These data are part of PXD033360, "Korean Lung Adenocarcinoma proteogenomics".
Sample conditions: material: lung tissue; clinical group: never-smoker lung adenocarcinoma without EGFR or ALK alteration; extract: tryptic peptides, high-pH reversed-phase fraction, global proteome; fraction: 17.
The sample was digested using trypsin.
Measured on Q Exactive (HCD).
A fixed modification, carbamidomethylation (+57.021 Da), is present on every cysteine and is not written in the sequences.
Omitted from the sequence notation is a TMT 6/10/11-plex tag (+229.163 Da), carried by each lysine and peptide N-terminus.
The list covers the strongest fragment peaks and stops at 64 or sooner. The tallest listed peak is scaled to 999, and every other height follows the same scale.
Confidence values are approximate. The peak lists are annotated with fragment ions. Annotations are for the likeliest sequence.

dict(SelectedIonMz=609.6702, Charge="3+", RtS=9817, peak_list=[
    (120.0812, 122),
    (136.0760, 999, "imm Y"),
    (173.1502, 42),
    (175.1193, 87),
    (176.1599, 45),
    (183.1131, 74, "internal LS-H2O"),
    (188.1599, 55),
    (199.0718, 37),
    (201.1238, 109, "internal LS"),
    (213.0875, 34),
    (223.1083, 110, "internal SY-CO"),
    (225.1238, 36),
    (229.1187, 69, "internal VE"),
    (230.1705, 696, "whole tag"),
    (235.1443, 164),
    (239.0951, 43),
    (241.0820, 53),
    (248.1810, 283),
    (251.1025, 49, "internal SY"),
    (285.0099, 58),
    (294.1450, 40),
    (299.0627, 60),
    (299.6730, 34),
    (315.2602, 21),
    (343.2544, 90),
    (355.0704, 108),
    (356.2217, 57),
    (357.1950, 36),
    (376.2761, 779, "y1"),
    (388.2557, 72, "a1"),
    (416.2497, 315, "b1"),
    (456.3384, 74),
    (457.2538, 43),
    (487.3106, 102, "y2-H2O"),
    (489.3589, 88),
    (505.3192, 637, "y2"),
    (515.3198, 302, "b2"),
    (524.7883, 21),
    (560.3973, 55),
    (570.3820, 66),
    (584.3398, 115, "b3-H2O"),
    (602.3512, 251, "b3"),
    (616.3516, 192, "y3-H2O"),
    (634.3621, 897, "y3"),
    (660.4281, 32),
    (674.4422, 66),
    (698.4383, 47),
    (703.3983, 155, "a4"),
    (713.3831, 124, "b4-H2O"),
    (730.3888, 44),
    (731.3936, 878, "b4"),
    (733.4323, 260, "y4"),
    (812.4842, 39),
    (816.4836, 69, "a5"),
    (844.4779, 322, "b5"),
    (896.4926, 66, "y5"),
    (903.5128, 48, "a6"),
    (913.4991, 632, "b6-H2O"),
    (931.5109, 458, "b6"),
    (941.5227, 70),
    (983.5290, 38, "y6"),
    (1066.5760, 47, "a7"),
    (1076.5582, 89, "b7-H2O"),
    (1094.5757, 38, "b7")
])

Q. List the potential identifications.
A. WVSELSYVEEK (confidence 0.99)
Likely co-fragmented peptide: ILNQNELVNALK, 3+, precursor 609.71. Ions: 456.3384 = b2 | 489.3589 = y2 | 560.3973 = y3 | 570.3820 = b3 | 674.4422 = y4 | 698.4383 = b4 | 812.4842 = b5 | 941.5227 = b6